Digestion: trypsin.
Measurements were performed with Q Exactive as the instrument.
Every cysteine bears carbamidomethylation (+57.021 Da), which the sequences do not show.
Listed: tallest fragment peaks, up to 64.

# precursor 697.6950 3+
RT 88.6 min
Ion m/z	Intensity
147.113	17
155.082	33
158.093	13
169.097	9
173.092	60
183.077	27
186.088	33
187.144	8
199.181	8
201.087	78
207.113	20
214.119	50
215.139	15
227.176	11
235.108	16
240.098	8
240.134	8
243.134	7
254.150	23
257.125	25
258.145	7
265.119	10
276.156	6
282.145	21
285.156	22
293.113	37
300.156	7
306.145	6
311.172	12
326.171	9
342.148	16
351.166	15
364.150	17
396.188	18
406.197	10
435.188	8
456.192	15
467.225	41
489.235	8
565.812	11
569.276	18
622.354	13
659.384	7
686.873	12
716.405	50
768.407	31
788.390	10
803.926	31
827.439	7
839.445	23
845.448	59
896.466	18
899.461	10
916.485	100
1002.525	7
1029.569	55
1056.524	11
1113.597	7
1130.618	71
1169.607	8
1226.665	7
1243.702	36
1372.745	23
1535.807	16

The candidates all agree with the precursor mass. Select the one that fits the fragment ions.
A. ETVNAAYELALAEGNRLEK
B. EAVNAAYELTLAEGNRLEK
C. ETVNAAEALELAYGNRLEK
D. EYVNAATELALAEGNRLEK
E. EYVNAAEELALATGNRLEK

It is B, EAVNAAYELTLAEGNRLEK. Matched ions (b and y): 7 for A, 20 for B, 5 for C, 8 for D and 5 for E.

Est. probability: 99%
Annotation: 147.113 y1, 158.093 internal NA-CO, 173.092 a2, 183.077 b2-H2O, 186.088 internal NA, 187.144 internal LT-CO, 201.087 b2, 207.113 internal AY-CO, 214.119 internal VN, 215.139 internal LT, 235.108 internal AY, 243.134 internal EL, 257.125 internal NAA, 258.145 y2-H2O, 265.119 internal YE-CO, 276.156 y2, 282.145 b3-H2O, 285.156 internal AVN, 293.113 internal YE, 300.156 b3, 306.145 internal AAY, 364.150 internal AYE, 396.188 b4-H2O, 406.197 internal YEL, 435.188 internal AAYE, 467.225 b5-H2O, 565.812 y10++, 622.354 y11++, 659.384 y5, 686.873 y12++, 716.405 y6, 768.407 y13++, 803.926 y14++, 827.439 y7-H2O, 839.445 y15++, 845.448 y7, 896.466 y16++, 899.461 y8-NH3, 916.485 y8, 1029.569 y9, 1113.597 y10-NH3, 1130.618 y10, 1226.665 y11-NH3, 1243.702 y11, 1372.745 y12, 1535.807 y13